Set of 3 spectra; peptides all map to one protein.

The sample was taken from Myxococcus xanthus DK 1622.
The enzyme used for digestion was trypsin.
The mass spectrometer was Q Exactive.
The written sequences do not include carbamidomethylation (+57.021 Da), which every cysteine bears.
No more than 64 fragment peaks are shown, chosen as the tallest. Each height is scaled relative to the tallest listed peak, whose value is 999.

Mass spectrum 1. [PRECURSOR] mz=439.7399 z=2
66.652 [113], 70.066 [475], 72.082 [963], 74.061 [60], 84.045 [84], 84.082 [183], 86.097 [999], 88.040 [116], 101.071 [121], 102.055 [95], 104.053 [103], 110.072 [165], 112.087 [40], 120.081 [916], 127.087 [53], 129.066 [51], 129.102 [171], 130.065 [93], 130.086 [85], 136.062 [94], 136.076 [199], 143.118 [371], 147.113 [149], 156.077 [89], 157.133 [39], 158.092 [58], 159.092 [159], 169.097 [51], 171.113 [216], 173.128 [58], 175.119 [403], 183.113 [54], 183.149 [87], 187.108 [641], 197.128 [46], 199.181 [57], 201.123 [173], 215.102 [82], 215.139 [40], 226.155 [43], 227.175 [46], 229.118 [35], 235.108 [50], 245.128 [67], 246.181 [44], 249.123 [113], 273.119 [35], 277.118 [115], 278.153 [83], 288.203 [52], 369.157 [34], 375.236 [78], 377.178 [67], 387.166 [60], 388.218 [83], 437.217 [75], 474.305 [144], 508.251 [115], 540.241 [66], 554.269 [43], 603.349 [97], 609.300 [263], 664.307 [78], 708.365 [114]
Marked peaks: 175.119 y1 +R | 437.217 y3 +FD | 508.251 y4 +A | 609.300 y5 +T | 708.365 y6 +V | 171.113 b2 +GL | 158.092 y1-NH3 | 273.119 y2-NH3 | 143.118 a2 | 173.128 VT-CO internal | 183.113 VT-H2O internal | 201.123 VT internal | 72.082 imm. V | 74.061 imm. T | 86.097 imm. L/I | 88.040 imm. D | 112.087 imm. R-NH3 | 120.081 imm. F
Proposed peptides: {"GLVTAFDR": "98%"}

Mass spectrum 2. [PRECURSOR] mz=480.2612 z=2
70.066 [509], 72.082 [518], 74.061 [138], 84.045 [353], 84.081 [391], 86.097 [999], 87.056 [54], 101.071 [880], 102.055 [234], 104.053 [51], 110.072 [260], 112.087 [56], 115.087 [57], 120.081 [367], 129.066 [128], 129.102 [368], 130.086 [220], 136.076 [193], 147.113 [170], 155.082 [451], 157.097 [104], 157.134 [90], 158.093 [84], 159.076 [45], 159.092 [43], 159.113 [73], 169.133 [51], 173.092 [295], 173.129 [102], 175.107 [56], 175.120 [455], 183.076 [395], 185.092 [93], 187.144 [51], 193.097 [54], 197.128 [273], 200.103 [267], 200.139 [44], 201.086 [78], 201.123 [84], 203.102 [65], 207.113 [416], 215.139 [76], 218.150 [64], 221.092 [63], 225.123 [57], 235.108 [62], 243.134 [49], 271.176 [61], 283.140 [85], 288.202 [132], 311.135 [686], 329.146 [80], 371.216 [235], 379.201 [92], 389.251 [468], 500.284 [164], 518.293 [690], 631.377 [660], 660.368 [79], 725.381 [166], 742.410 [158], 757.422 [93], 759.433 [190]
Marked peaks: 175.120 y1 +R | 288.202 y2 +L | 389.251 y3 +T | 518.293 y4 +E | 631.377 y5 +L | 759.433 y6 +Q | 201.086 b2 +EA | 329.146 b3 +Q | 158.093 y1-NH3 | 271.176 y2-NH3 | 500.284 y4-H2O | 742.410 y6-NH3 | 371.216 y6-H2O++ | 183.076 b2-H2O | 311.135 b3-H2O | 102.055 a1 | 173.092 a2 | 187.144 TL-CO internal | 197.128 TL-H2O internal | 200.103 AQ internal | 215.139 TL internal | 225.123 LE-H2O internal | 243.134 LE internal | 74.061 imm. T | 84.045 imm. E-H2O | 86.097 imm. L/I | 101.071 imm. Q | 112.087 imm. R-NH3
Proposed peptides: {"EAQLETLR": "99%"}

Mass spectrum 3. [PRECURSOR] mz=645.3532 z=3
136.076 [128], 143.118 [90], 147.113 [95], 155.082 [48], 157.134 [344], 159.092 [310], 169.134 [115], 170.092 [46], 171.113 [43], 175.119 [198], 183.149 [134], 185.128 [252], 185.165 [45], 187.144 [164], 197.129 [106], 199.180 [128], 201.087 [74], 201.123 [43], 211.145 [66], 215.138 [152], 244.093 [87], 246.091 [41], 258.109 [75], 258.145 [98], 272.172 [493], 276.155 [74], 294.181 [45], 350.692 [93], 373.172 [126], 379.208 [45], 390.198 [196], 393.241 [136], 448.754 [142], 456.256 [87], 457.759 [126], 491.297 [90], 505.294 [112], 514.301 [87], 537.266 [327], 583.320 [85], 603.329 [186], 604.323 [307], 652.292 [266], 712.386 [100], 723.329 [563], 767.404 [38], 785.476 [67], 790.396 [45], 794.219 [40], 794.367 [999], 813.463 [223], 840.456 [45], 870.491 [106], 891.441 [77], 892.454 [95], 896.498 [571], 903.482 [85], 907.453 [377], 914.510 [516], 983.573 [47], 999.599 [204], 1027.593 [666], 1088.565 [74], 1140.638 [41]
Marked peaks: 147.113 y1 +K | 276.155 y2 +E | 390.198 y3 +N | 537.266 y4 +F | 652.292 y5 +D | 723.329 y6 +A | 794.367 y7 +A | 907.453 y8 +I | 185.128 b2 +AL | 456.256 b4 +DR | 603.329 b5 +F | 350.692 b6++ +P | 813.463 b7 +L | 914.510 b8 +T | 457.759 b8++ | 1027.593 b9 +L | 514.301 b9++ | 258.145 y2-H2O | 373.172 y3-NH3 | 896.498 b8-H2O | 448.754 b8-H2O++ | 505.294 b9-H2O++ | 157.134 a2 | 999.599 a9 | 183.149 PL-CO internal | 187.144 LT-CO internal | 197.129 LT-H2O internal | 211.145 PL internal | 215.138 LT internal | 244.093 NE internal | 258.109 AAD internal
Proposed peptides: {"ALDRFPLTLIAADFNEK": "99%"}

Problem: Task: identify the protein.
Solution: Polyketide synthase (MXAN_3938, Q1D5F5).